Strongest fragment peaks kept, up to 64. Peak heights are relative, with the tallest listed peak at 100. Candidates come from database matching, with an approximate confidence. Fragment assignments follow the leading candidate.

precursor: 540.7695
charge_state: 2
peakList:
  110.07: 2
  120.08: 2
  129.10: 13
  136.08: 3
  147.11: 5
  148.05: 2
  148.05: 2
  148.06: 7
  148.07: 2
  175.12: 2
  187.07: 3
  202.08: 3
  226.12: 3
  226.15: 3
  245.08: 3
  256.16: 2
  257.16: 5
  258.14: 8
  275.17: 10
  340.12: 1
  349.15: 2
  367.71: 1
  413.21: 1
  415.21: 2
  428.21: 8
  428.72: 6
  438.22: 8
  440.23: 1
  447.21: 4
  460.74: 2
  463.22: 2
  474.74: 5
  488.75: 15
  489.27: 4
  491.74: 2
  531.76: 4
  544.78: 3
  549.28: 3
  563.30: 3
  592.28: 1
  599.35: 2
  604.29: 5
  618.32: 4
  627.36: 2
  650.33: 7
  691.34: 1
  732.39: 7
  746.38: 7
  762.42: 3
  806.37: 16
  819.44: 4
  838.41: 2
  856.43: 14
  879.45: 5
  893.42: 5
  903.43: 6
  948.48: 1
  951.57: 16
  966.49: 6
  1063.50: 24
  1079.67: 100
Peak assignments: 147.11 [y1 +K]; 275.17 [y2 +Q]; 604.29 [y5 +DVD]; 732.39 [y6 +K]; 879.45 [y7 +F]; 440.23 [y7++]; 966.49 [y8 +S]; 202.08 [b2 +NS]; 349.15 [b3 +F]; 592.28 [b5 +KD]; 691.34 [b6 +V]; 806.37 [b7 +D]; 129.10 [y1-H2O]; 257.16 [y2-H2O]; 258.14 [y2-NH3]; 948.48 [y8-H2O]; 474.74 [y8-H2O++]; 531.76 [prec-H2O++]; 120.08 [immonium F]
Putative peptide: NSFKDVDQK
Match probability: 99%
Elemental formula: C46H73N13O17 | Mass error: -0.3 ppm | Measured neutral mass: 1079.524 Da | Order not shown by the fragments: none

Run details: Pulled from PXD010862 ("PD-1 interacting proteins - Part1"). Sample source (organism): Mus musculus. Cleaved with trypsin. Run on Orbitrap Fusion Lumos. These are deconvoluted peaks, so an ion of higher charge, the precursor included, can appear at its 1+ m/z.